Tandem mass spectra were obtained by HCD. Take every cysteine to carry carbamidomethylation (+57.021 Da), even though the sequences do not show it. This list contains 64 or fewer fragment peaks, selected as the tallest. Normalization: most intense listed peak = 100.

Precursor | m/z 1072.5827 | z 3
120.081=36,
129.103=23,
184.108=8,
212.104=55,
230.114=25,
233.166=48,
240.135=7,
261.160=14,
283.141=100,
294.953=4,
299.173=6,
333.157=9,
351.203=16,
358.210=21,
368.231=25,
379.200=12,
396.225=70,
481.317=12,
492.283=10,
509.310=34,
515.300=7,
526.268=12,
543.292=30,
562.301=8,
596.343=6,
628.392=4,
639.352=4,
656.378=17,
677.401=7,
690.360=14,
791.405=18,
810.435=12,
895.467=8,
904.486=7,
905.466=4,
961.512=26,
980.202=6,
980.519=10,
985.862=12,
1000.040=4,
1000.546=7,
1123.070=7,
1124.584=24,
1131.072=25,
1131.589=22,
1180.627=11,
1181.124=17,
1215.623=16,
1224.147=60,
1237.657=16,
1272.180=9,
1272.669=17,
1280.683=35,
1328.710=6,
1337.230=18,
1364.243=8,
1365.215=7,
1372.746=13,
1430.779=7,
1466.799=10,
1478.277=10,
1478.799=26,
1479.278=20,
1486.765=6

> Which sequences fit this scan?
FLPNALISVDFAANYLTKIYGLTFGQKPN
How sure: very high

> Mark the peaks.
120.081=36 imm. F,
129.103=23 unassigned,
184.108=8 unassigned,
212.104=55 y2-H2O,
230.114=25 y2,
233.166=48 a2,
240.135=7 unassigned,
261.160=14 b2,
283.141=100 int. PNA,
294.953=4 unassigned,
299.173=6 int. NAL,
333.157=9 int. FGQ,
351.203=16 unassigned,
358.210=21 b3,
368.231=25 unassigned,
379.200=12 unassigned,
396.225=70 int. LPNA,
481.317=12 unassigned,
492.283=10 unassigned,
509.310=34 int. PNALI,
515.300=7 a5,
526.268=12 b5-NH3,
543.292=30 b5,
562.301=8 unassigned,
596.343=6 int. PNALIS,
628.392=4 unassigned,
639.352=4 b6-NH3,
656.378=17 b6,
677.401=7 unassigned,
690.360=14 y6,
791.405=18 y7,
810.435=12 unassigned,
895.467=8 unassigned,
904.486=7 y8,
905.466=4 unassigned,
961.512=26 y9,
980.202=6 unassigned,
980.519=10 unassigned,
985.862=12 y27+++,
1000.040=4 y18++,
1000.546=7 y18++ iso1,
1123.070=7 unassigned,
1124.584=24 y10,
1131.072=25 y20++,
1131.589=22 unassigned,
1180.627=11 y21++,
1181.124=17 y21++ iso1,
1215.623=16 y22-NH3++,
1224.147=60 y22++,
1237.657=16 y11,
1272.180=9 y23-NH3++,
1272.669=17 unassigned,
1280.683=35 y23++,
1328.710=6 b24-NH3++,
1337.230=18 b24++,
1364.243=8 y25-NH3++,
1365.215=7 unassigned,
1372.746=13 y25++,
1430.779=7 unassigned,
1466.799=10 y13,
1478.277=10 y27++,
1478.799=26 unassigned,
1479.278=20 unassigned,
1486.765=6 unassigned